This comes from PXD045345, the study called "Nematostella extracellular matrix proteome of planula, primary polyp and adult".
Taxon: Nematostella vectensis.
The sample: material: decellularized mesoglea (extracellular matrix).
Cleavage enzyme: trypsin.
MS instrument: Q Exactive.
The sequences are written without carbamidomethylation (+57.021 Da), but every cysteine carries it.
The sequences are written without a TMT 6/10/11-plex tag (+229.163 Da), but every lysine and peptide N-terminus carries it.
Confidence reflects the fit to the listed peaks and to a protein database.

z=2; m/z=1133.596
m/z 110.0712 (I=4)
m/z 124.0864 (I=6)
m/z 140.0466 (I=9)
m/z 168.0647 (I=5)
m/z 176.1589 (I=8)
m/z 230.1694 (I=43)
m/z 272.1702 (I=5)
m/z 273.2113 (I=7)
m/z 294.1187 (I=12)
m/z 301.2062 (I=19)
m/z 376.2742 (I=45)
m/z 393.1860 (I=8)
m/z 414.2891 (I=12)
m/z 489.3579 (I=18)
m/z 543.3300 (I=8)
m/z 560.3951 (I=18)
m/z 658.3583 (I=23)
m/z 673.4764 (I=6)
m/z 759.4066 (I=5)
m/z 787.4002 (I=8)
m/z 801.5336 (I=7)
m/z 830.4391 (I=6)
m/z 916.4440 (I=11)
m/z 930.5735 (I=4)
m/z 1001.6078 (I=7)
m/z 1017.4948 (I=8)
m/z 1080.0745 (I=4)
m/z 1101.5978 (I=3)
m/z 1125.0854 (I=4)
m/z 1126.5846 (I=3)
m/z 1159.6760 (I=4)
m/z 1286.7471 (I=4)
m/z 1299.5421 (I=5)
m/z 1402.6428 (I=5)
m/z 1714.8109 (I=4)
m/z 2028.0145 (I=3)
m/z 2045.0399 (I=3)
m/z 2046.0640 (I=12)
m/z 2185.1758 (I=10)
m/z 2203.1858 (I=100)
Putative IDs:
1) ALEDEETM[Oxidation]TAEQLAIK - 0.99
PTMs: oxidation on M8 | Theoretical neutral mass: 2265.1816 Da | Matched intensity: 54% | Bonds covered: 14 of 15 | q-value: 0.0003 | Protein match: 26S proteasome non-ATPase regulatory subunit 14 (NEMVEDRAFT_v1g239961, A7RQF7) | Residues: 259-274
Fragment annotation: 376.2742 -> y1, 489.3579 -> y2, 560.3951 -> y3, 673.4764 -> y4, 801.5336 -> y5, 930.5735 -> y6, 1001.6078 -> y7, 301.2062 -> b1, 414.2891 -> b2, 543.3300 -> b3, 658.3583 -> b4, 787.4002 -> b5, 916.4440 -> b6, 1017.4948 -> b7, 1286.7471 -> y10-64, 273.2113 -> a1, 759.4066 -> a5, 1101.5978 -> prec-64^2+, 1125.0854 -> prec-17^2+, 230.1694 -> whole tag